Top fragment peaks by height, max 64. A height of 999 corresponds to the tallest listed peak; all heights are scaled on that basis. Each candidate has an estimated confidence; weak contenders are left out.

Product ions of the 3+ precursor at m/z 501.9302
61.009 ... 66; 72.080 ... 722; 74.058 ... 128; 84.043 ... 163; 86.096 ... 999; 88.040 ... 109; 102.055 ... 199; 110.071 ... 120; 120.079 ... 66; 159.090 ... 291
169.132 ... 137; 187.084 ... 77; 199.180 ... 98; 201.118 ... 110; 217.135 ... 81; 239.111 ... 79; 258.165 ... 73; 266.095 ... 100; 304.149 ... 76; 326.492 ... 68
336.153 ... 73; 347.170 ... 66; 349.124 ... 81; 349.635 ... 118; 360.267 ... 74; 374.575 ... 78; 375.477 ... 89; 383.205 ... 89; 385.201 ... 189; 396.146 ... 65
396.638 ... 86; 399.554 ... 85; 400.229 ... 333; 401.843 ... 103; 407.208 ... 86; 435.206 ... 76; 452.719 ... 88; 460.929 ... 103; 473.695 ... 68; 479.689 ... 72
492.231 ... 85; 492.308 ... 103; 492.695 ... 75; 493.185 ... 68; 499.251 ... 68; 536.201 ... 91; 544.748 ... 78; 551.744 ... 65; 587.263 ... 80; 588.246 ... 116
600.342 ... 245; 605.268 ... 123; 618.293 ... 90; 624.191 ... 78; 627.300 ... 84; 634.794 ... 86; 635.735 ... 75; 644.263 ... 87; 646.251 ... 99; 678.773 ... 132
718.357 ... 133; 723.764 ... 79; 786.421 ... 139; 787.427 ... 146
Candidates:
* [+43.0058]-MKTNSLWVTPQR 30%
* MK[+43.0058]TNSLWVTPQR 5%
The fragments leave the site open.
Observed mass: 1502.769 Da
Peak annotations for the first candidate: 72.080 Imm-V; 84.043 Imm-Q-NH3; 86.096 Imm-L/I; 159.090 Imm-W; 383.205 y3-NH3+; 385.201 y6-NH3++; 400.229 y3+; 452.719 b7++; 587.263 b5-H2O+; 588.246 b5-NH3+; 600.342 y5+; 605.268 b5+; 718.357 b6+; 786.421 y6+

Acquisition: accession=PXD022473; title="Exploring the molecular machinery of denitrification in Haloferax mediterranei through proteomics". The sample material stems from Haloferax mediterranei ATCC 33500. Experimental condition: strain: R-4 (ATCC 33500); material: membrane fraction (detergent micelles); genotype: wild type; treatment: anaerobic with 50 mM nitrate (denitrifying); time: 6 days anaerobic incubation; medium: 20% salt water with 0.5% yeast extract; extract: Triton X-100 solubilised membrane proteins; method: reversed-phase peptide LC, positive ESI QTOF, Auto MS/MS. The enzyme used for digestion was trypsin. Fragmentation was carried out by CID.